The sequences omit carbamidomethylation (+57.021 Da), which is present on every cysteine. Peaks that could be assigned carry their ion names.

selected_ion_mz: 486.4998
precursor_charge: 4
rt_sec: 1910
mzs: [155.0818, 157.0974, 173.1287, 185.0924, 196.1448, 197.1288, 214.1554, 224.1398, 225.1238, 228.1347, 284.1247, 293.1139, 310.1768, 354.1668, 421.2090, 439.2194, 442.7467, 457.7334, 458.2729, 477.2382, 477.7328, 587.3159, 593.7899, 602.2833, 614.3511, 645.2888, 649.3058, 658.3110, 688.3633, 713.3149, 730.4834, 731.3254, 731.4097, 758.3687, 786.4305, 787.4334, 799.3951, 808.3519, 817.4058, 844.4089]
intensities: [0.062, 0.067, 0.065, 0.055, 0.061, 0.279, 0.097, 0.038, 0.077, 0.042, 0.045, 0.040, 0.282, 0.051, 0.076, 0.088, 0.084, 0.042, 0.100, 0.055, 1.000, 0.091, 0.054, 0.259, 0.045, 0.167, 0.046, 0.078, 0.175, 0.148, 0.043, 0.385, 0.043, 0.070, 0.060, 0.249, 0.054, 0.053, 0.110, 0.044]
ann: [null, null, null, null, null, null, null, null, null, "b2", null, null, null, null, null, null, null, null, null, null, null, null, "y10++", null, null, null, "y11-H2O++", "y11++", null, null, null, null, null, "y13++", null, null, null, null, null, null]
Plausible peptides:
  VQSLSIENESEKHDLSK (90%)
Precursor error: +3.0 ppm
Explained intensity: 6%
Measured neutral mass: 1941.970 Da
Residues the ladder does not order: V1-Q2, S3-L4, S5-I6, N8-K17

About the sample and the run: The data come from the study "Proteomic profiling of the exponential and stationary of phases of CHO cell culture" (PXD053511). The origin of the sample is Cricetulus griseus. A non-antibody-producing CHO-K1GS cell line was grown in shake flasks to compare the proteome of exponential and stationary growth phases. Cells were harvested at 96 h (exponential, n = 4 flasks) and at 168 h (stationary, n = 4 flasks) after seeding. Conditions of this sample: strain: CHO-K1GS (non-antibody producing); material: cell pellet; medium: CD FortiCHO with 4 mM L-glutamine; treatment: cycloheximide before harvest; dose: 100 µg/ml for 5 min; time: 96 h (exponential phase). Protease: trypsin. Tandem mass spectra were obtained on Orbitrap Eclipse by means of HCD fragmentation.